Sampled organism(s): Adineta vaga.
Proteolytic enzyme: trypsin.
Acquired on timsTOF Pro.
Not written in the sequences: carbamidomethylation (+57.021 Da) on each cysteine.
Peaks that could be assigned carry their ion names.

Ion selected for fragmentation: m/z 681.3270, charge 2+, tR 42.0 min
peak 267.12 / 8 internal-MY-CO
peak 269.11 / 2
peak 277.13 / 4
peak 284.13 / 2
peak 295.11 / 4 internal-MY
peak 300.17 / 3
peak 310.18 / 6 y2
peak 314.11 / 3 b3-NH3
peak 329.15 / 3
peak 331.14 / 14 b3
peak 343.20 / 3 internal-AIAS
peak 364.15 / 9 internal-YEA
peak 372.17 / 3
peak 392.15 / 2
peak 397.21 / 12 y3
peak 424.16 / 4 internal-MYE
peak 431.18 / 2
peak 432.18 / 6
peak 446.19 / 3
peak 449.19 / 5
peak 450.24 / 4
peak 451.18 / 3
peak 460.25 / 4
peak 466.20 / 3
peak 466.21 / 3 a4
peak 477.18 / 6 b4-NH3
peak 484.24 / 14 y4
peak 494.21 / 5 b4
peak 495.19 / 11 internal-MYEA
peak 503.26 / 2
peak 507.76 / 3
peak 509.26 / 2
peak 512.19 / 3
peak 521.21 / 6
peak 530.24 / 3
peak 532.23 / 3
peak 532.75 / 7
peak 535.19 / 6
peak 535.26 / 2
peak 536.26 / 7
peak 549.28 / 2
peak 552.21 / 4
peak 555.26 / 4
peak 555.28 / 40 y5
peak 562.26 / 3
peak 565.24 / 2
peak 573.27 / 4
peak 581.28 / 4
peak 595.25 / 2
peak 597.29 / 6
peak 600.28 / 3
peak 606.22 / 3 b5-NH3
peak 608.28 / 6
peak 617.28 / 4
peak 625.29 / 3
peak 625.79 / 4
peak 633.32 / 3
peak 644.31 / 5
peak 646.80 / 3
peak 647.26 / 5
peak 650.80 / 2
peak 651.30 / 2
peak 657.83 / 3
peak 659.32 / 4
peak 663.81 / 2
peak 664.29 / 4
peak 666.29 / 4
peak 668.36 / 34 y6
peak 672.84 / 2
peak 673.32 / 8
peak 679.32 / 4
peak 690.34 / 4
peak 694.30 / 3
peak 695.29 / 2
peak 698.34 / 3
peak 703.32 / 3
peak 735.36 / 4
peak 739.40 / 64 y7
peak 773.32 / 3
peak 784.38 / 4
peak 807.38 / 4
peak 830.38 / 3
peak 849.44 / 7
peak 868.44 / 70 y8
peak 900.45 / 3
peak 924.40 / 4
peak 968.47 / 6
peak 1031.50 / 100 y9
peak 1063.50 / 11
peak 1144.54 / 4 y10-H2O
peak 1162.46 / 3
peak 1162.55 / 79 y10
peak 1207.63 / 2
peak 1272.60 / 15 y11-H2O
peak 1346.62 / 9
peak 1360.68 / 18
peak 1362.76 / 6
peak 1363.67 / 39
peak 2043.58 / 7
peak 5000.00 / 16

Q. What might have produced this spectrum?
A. AQMYEAIASSYK, 99%